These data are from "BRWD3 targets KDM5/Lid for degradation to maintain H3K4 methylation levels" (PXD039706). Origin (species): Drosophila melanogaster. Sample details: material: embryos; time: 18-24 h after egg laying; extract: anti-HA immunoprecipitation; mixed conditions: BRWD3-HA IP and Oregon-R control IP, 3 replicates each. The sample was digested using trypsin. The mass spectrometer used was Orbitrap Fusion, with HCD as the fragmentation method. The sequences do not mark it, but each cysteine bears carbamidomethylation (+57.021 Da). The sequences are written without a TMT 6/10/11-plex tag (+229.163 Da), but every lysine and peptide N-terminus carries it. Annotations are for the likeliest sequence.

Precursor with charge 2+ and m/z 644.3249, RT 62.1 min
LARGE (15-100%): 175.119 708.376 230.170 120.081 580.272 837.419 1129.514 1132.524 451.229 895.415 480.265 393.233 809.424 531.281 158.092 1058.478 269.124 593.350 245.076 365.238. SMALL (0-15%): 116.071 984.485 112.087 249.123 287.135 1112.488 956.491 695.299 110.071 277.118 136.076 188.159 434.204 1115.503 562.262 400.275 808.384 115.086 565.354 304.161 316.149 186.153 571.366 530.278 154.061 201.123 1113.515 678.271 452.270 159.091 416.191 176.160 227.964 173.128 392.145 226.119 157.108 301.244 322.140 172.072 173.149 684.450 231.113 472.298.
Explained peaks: 112.087 (Imm-R-17), 120.081 (Imm-F), 136.076 (Imm-Y), 157.108 (y(1)-18), 158.092 (y(1)-17), 173.128 (SL-28 internal), 175.119 (y(1)), 201.123 (SL internal), 230.170 (intact tag), 245.076 (DE internal), 249.123 (EF-28 internal), 277.118 (EF internal), 287.135 (y(2)-17), 304.161 (y(2)), 316.149 (SLD internal), 365.238 (a(1)), 392.145 (DEF internal), 393.233 (b(1)), 434.204 (y(3)-17), 451.229 (y(3)), 452.270 (a(2)), 480.265 (b(2)), 562.262 (y(4)-18), 565.354 (a(3)), 580.272 (y(4)), 593.350 (b(3)), 678.271 (y(5)-17), 695.299 (y(5)), 708.376 (b(4)), 808.384 (y(6)), 809.424 (a(5)), 837.419 (b(5)), 895.415 (y(7)), 956.491 (a(6)), 984.485 (b(6))
Best match: YSLDEFER
Est. probability: 99%
Modifications: only the fixed ones
Precursor mass error: +0.5 ppm
Protein: Tiggrin (Tig, Q9VMD9)
Protein's organism: Drosophila melanogaster
Stretches of unproven order: none